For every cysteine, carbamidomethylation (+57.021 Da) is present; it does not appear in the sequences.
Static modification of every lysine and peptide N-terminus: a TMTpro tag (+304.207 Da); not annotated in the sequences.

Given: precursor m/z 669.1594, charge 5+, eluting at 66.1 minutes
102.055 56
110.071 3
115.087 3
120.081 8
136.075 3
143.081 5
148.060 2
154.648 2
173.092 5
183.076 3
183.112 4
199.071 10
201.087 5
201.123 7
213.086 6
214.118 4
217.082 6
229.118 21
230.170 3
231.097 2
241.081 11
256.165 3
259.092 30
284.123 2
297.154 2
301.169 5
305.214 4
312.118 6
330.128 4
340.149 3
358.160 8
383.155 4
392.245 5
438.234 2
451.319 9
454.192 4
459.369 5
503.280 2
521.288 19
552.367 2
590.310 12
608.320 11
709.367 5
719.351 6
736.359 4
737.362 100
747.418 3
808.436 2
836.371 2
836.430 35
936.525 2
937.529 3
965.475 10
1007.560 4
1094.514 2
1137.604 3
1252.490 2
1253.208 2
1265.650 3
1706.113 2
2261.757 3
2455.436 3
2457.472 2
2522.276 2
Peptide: SESEVEEAAAIIAQRPDNPREFFK
Probability: 90%
Not ruled out: none close
Formula: C135[13C]14H235N35[15N]4O47 | Share of listed intensity explained: 84% | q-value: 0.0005 | Protein's organism: Homo sapiens | Precursor neutral mass: 3340.761 Da
Marked peaks: {"451.319": "y1 +K", "392.245": "b1 +S", "521.288": "b2 +E", "608.320": "b3 +S", "737.362": "b4 +E", "836.430": "b5 +V", "965.475": "b6 +E", "1094.514": "b7 +E", "503.280": "b2-H2O", "590.310": "b3-H2O", "719.351": "b4-H2O", "709.367": "a4", "808.436": "a5", "115.087": "int. AA-CO", "143.081": "int. AA", "173.092": "int. EA-CO", "183.076": "int. EA-H2O", "199.071": "int. ES-H2O", "201.087": "int. EA", "201.123": "int. EV-CO", "213.086": "int. PD", "214.118": "int. AAA", "217.082": "int. ES", "229.118": "int. EV", "231.097": "int. EE-CO", "241.081": "int. EE-H2O", "256.165": "int. AAI", "259.092": "int. EE", "312.118": "int. EEA-H2O", "330.128": "int. EEA", "340.149": "int. EVE-H2O", "358.160": "int. EVE", "102.055": "immonium E", "120.081": "immonium F", "305.214": "whole tag"}

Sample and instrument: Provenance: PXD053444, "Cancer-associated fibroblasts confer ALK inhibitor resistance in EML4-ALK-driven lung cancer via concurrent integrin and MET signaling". The material is from Homo sapiens. Conditions of this sample: run type: fraction series; extract: whole proteome (no phospho-enrichment); tmt channels: vehicle (DMSO) or ALK inhibitor (AL1), monoculture or coculture with fibroblasts, 4 replicates each; fraction: 11. Cleavage enzyme: trypsin. Mass spectrometer: Q Exactive. Fragmentation method: HCD.